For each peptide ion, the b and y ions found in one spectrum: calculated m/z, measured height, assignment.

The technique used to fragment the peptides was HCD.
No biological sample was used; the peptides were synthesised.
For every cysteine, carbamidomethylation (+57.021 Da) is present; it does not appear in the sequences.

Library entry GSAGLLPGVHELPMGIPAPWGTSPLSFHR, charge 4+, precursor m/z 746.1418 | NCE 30
145.061 4 b2
175.119 5 y1
216.098 3 b3
273.119 7 b4
312.178 4 y2
378.711 8 y6^2+
386.203 10 b5
422.227 2 y7^2+
428.888 3 y11^3+
459.246 3 y3
499.287 6 b6
501.262 1 y9^2+
546.278 7 y4
594.301 5 y10^2+
642.828 100 y11^2+
659.362 3 y5
678.346 6 y12^2+
708.869 3 b15^2+
726.873 41 y13^2+
756.415 32 y6
765.411 1 b16^2+
828.427 3 y23^3+
843.447 13 y7
925.972 7 y17^2+
944.495 10 y8
982.514 1 y18^2+
1001.516 33 y9
1018.532 1 b11
1131.616 5 b12
1187.596 11 y10
1284.648 26 y11
1355.686 3 y12
1416.730 1 b15
1452.738 12 y13
1529.814 1 b16

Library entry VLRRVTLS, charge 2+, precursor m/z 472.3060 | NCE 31
106.050 56 y1
213.160 38 b2
219.134 66 y2
263.185 66 b4^2+
312.719 22 b5^2+
363.243 100 b6^2+
366.230 16 y6^2+
369.261 12 b3
419.785 94 b7^2+
422.772 38 y7^2+
525.362 16 b4
575.351 34 y5
731.452 16 y6

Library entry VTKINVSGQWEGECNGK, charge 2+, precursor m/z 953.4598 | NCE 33
147.113 8 y1
201.123 27 b2
204.134 19 y2
318.177 11 y3
329.218 33 b3
442.302 59 b4
478.208 65 y4
556.345 38 b5
607.250 18 y5
655.414 36 b6
664.272 80 y6
793.315 39 y7
853.402 40 y15^2+
903.926 11 y16^2+
979.394 41 y8
1107.452 6 y9
1164.474 55 y10
1251.506 100 y11
1350.574 23 y12
1464.617 48 y13
1577.701 24 y14

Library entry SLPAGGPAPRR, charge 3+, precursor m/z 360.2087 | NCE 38
175.119 45 y1
201.123 8 b2
214.640 5 y3^2+
250.159 1 y4^2+
298.685 17 y5^2+
327.196 20 y6^2+
355.706 53 y7^2+
391.225 100 y8^2+
428.273 11 y3
439.751 19 y9^2+
499.310 3 y4
596.363 5 y5
653.384 2 y6
710.406 8 y7
781.443 7 y8

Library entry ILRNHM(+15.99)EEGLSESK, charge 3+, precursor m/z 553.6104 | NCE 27
147.113 37 y1
234.145 100 y2
317.693 37 b5^2+
391.211 48 b6^2+
450.219 19 y4
455.732 37 b7^2+
497.319 7 b4
513.226 19 y9^2+
520.253 41 b8^2+
548.764 33 b9^2+
563.304 7 y5
605.306 33 b10^2+
620.325 41 y6
634.378 48 b5
648.822 22 b11^2+
713.343 56 b12^2+
716.828 44 y12^2+
749.368 33 y7
756.859 22 b13^2+
773.370 37 y13^2+
878.410 44 y8
1025.446 7 y9

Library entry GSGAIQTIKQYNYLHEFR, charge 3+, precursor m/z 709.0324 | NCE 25
145.061 7 b2
175.119 5 y1
202.082 8 b3
273.119 49 b4
294.648 13 y4^2+
322.187 24 y2
351.190 7 y5^2+
386.203 27 b5
432.722 8 y6^2+
451.230 13 y3
489.743 8 y7^2+
492.777 2 b10^2+
514.262 7 b6
571.275 5 y8^2+
574.309 3 b11^2+
588.289 47 y4
615.310 4 b7
631.330 8 b12^2+
635.304 8 y9^2+
699.352 37 y10^2+
701.373 25 y5
712.862 13 b13^2+
728.394 5 b8
755.894 22 y11^2+
769.404 3 b14^2+
806.418 51 y12^2+
837.934 7 b15^2+
856.489 1 b9
864.436 15 y6
870.447 100 y13^2+
902.455 11 b16^2+
926.989 51 y14^2+
962.507 7 y15^2+
975.989 4 b17^2+
978.479 16 y7
984.547 5 b10
991.018 20 y16^2+
1141.542 8 y8
1147.611 3 b11
1261.654 3 b12
1269.601 5 y9
1397.696 2 y10
1424.717 2 b13
1537.801 2 b14

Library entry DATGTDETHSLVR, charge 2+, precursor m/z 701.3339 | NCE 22
175.119 14 y1
187.071 7 b2
274.187 6 y2
288.119 12 b3
345.140 4 b4
387.271 4 y3
446.188 6 b5
474.303 15 y4
529.267 9 y9^2+
557.778 40 y10^2+
561.215 6 b6
608.302 100 y11^2+
611.362 12 y5
643.820 44 y12^2+
690.258 4 b7
712.410 16 y6
791.305 3 b8
841.453 13 y7
928.364 9 b9
956.480 22 y8
1015.396 4 b10
1057.527 11 y9
1114.549 20 y10
1128.480 4 b11
1215.596 5 y11
1227.549 13 b12